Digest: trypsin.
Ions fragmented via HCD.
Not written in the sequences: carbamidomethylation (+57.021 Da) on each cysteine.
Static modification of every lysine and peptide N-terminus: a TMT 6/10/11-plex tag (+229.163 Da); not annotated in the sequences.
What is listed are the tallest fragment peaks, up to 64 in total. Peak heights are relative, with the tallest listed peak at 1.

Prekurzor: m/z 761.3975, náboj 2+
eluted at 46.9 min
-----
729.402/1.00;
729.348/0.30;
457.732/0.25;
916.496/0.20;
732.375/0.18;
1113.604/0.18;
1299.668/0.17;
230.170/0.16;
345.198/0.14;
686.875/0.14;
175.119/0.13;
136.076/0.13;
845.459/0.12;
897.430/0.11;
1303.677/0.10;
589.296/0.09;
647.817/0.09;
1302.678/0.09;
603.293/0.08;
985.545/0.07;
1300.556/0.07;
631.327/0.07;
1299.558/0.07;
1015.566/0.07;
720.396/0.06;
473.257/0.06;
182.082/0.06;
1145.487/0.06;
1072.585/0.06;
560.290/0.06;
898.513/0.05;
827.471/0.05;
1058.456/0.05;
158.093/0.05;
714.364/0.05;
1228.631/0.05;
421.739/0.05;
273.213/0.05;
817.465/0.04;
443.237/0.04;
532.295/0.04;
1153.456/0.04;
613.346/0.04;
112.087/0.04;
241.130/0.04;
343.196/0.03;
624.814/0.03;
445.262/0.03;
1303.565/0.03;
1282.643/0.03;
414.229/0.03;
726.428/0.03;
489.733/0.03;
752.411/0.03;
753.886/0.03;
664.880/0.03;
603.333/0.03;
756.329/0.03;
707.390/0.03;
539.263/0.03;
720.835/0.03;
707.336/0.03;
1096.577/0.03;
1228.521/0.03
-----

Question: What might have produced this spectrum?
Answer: DQSATIAVGQM[+15.9949]R [99%]

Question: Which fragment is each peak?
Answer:
112.087: R-NH3 immonium
158.093: y1-NH3
175.119: y1
230.170: tag ion
345.198: b1
443.237: y4-CH4SO
445.262: a2
473.257: b2
532.295: a3
560.290: b3
603.333: a4
613.346: y6-CH4SO
631.327: b4
714.364: b5-H2O
726.428: y7-CH4SO
729.402: precursor-CH4SO^2+
732.375: b5
817.465: a6
827.471: y8-CH4SO
845.459: b6
898.513: y9-CH4SO
916.496: b7
985.545: y10-CH4SO
1015.566: b8
1072.585: b9
1113.604: y11-CH4SO